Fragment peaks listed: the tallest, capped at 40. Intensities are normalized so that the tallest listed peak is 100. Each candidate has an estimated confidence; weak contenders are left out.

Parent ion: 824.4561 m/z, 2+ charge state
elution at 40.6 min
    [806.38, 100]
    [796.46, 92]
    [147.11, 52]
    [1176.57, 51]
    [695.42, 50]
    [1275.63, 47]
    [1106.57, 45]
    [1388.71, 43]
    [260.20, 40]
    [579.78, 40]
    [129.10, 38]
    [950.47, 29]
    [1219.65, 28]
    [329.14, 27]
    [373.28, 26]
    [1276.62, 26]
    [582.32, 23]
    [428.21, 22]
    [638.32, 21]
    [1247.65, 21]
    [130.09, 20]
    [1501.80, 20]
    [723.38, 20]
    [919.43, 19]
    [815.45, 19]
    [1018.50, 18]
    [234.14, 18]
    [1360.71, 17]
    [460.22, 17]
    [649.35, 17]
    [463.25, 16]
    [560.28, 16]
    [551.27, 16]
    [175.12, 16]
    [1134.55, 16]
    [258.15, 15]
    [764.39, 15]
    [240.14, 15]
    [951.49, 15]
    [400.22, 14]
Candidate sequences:
- RPEAYSNTVTGVLLK (prob. 0.99)
Backbone bonds with an ion: 7 of 14
Ions assigned: 129.10: y1-H2O | 130.09: y1-NH3 | 147.11: y1 | 240.14: int VTG-H2O | 258.15: int VTG | 260.20: y2 | 373.28: y3 | 460.22: b8++ | 551.27: b10-H2O++ | 560.28: b10++ | 579.78: b11-H2O++ | 638.32: b12++ | 815.45: precursor-H2O++ | 919.43: b8 | 1018.50: b9 | 1176.57: b11 | 1275.63: b12 | 1388.71: b13 | 1501.80: b14

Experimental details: Proteolysis: trypsin. Fragmentation: HCD; instrument: Orbitrap Exploris 480.